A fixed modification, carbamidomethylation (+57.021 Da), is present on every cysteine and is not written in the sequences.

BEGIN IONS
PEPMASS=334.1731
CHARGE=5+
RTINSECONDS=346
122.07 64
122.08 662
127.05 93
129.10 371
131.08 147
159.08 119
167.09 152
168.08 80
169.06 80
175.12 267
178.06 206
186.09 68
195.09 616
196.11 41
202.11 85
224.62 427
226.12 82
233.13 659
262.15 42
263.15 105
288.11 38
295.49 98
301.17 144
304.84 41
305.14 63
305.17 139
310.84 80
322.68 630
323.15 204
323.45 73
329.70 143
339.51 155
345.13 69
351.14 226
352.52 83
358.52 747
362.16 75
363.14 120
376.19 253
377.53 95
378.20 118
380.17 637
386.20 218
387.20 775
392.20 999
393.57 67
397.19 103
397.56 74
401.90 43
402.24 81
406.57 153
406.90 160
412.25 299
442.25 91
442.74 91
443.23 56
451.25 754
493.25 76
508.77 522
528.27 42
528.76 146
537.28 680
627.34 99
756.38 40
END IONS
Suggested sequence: GHQGITGDKEGQQRR (99%)
PTMs: none; Theoretical neutral mass: 1665.8295 Da; Precursor mass error: -0.2 ppm; Explained intensity: 61%; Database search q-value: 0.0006; From protein: Nonsense-mediated mRNA decay factor SMG7 (Smg7, Q5RJH6); Residues the ladder does not order: G1-H2, G11-R14
Ions assigned: 392.20 [y10^3], 387.20 [y6^2], 451.25 [y7^2], 358.52 [y9^3], 537.28 [y9^2], 380.17 [b4], 322.68 [y5^2], 195.09 [b2], 508.77 [y8^2], 175.12 [y1], 323.15 [b3], 339.51 [y8^3], 167.09 [a2], 131.08 [internal-TG-CO], 528.76 [y9-NH3^2], 301.17 [y7^3], 363.14 [b4-NH3], 159.08 [internal-TG], 378.20 [y6-H2O^2], 627.34 [y5-NH3], 442.25 [y3-NH3], 442.74 [y7-NH3^2], 493.25 [b5], 362.16 [b4-H2O], 186.09 [internal-QG], 305.14 [b3-H2O], 528.27 [y9-H2O^2], 756.38 [y6-NH3]

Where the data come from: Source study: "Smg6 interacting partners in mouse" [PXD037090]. The sample was obtained from Mus musculus. The sample was digested using trypsin. The peptide ions were fragmented by HCD; the mass spectrometer was LTQ Orbitrap Elite.